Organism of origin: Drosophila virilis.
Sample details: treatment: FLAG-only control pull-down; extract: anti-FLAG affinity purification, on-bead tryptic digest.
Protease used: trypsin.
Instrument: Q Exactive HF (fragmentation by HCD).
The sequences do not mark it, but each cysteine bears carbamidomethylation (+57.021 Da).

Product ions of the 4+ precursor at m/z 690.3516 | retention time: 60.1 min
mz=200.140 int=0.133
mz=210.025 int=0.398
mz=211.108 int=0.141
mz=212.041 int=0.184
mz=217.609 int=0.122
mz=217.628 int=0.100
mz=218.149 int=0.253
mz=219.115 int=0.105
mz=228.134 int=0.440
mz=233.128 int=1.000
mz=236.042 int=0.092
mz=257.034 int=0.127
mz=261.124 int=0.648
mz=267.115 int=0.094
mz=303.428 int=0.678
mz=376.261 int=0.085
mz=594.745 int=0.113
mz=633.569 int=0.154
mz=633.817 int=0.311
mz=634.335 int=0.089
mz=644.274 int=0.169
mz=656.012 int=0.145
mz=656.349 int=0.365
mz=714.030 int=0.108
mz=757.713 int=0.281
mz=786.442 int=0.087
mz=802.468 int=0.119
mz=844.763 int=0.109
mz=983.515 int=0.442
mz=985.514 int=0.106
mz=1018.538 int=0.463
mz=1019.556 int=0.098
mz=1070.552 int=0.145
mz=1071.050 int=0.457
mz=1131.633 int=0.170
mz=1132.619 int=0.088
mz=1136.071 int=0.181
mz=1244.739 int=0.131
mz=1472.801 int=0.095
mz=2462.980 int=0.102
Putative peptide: INPYMSSPCHVEVILSEKEEVVAK 90%
Modifications: only the fixed ones | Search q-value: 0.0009 | Observed mass: 2757.377 Da | Order not shown by the fragments: I1-N2, P3-Y4, P8-H10, E12-I14, S16-E17, K18-V22, A23-K24
Fragment assignments: {"200.140": "a2", "211.108": "b2-NH3", "218.149": "y2", "228.134": "b2", "633.569": "y22++++", "633.817": "y22++++ 13C", "656.012": "y17+++", "656.349": "y6-H2O", "714.030": "y19+++", "757.713": "y20+++", "786.442": "y14++", "802.468": "y7", "983.515": "y17++", "1018.538": "y9", "1070.552": "y19++", "1131.633": "y10", "1136.071": "y20++", "1472.801": "y13"}